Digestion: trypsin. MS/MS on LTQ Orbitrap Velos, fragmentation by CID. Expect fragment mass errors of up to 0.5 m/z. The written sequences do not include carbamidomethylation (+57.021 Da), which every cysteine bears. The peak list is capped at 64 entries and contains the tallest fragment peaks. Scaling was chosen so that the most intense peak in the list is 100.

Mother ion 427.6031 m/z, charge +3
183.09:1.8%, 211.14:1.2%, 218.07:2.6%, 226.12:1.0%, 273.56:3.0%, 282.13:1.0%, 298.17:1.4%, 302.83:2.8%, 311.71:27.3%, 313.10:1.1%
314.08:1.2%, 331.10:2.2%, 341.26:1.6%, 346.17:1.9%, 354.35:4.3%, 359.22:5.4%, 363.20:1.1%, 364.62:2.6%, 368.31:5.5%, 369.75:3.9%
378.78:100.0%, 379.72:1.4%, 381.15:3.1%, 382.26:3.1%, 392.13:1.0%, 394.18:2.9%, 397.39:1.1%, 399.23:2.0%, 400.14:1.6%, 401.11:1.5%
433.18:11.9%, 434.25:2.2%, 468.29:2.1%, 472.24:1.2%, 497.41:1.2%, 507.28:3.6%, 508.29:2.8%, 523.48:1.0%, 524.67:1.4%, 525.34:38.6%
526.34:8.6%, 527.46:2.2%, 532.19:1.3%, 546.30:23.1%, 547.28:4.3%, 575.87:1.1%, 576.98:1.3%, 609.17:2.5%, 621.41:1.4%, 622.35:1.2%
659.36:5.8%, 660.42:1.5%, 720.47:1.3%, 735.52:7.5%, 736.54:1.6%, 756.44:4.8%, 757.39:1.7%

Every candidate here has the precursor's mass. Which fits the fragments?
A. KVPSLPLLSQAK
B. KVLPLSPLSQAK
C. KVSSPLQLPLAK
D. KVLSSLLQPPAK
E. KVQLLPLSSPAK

A

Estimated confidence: very high
Fragment ions:
- 218.07: y2
- 311.71: b6++
- 359.22: b7-H2O++
- 368.31: b7++
- 369.75: y7-H2O++
- 378.78: y7++
- 394.18: b4-H2O
- 433.18: y4
- 434.25: y4 isotope
- 468.29: b9++
- 507.28: b5-H2O
- 525.34: b5
- 526.34: b5 isotope
- 546.30: y5
- 547.28: y5 isotope
- 659.36: y6
- 660.42: y6 isotope
- 735.52: b7
- 736.54: b7 isotope
- 756.44: y7
- 757.39: y7 isotope